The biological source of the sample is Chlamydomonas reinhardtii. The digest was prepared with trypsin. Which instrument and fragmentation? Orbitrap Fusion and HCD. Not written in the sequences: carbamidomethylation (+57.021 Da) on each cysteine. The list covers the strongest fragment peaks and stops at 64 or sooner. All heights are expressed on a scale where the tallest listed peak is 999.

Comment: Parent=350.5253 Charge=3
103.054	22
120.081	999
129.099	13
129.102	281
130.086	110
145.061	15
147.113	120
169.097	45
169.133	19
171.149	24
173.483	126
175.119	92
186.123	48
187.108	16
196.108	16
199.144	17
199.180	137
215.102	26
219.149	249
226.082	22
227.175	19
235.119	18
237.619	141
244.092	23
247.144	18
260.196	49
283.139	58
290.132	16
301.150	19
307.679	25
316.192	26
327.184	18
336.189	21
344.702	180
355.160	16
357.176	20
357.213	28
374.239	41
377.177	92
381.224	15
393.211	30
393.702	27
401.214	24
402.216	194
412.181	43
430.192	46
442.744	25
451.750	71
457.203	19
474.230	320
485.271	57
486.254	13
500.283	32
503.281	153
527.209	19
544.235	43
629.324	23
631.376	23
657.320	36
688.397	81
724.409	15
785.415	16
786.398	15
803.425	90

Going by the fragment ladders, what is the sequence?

Charge 3+ and m/z 350.5253 put the neutral mass of the precursor at 1048.554 Da.

y-ion ladder, read starting at the C-terminus, from H2O plus a proton (19.018):
y1 147.113: +128.095 = K
y2 260.196: +113.083 = L/I
y3 374.239: +114.043 = N
y4 503.281: +129.042 = E
y5 631.376: +128.095 = K
y6 688.397: +57.021 = G
y7 803.425: +115.028 = D
Step from the final y ion to the whole peptide (MH+): 246.14 = a gap, perhaps F + V

Reading, N- to C-terminus: (246.14 Da)DGKENLK (unresolved stretches are given as masses). L = Leu or Ile.

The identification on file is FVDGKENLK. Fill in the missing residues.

246.14: FV, 246.137 by calculation
The whole peptide comes to 1048.555 Da, against 1048.554 measured.

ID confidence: 0.99
Annotated peaks: 147.113 y1, 260.196 y2, 374.239 y3, 503.281 y4, 631.376 y5, 316.192 y5^2, 688.397 y6, 344.702 y6^2, 803.425 y7, 402.216 y7^2, 451.750 y8^2, 247.144 b2, 129.102 y1-18, 130.086 y1-17, 357.213 y3-17, 485.271 y4-18, 486.254 y4-17, 307.679 y5-17^2, 336.189 y6-17^2, 785.415 y7-18, 786.398 y7-17, 393.211 y7-18^2, 393.702 y7-17^2, 442.744 y8-18^2, 219.149 a2, 186.123 int(GK), 187.108 int(VD-28), 215.102 int(VD), 226.082 int(EN-18), 244.092 int(EN), 301.150 int(DGK), 357.176 int(ENL), 430.192 int(DGKE), 120.081 F immonium